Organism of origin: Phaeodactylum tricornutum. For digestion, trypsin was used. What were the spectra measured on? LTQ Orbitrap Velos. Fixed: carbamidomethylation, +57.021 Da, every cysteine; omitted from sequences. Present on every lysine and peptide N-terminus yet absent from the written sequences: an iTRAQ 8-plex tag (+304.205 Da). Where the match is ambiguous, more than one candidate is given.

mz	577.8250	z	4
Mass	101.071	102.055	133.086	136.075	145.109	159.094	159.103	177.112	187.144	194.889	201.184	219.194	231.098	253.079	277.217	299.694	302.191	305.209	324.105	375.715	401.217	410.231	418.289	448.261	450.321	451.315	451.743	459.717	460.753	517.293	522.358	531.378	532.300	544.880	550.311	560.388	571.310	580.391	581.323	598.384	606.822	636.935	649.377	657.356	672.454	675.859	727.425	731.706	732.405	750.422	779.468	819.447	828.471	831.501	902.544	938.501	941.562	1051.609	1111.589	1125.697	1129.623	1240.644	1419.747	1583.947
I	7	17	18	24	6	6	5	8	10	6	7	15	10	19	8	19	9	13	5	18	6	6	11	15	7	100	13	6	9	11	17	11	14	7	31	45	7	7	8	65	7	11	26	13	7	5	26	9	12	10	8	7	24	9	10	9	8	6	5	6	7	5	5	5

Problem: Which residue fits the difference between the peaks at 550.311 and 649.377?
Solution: A gap of 99.066 fits valine (V), residue mass 99.068.

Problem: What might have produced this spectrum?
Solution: SGTVTSTLQSTLTEFK (firm, 99%)

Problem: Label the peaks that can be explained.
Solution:
451.315	y1
598.384	y2
299.694	y2²⁺
727.425	y3
828.471	y4
941.562	y5
1129.623	y7
550.311	b3
649.377	b4
750.422	b5
938.501	b7
532.300	b3-H2O
732.405	b5-H2O
819.447	b6-H2O
231.098	int. TE
101.071	imm Q
102.055	imm E
305.209	tag ion

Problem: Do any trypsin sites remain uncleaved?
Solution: None present.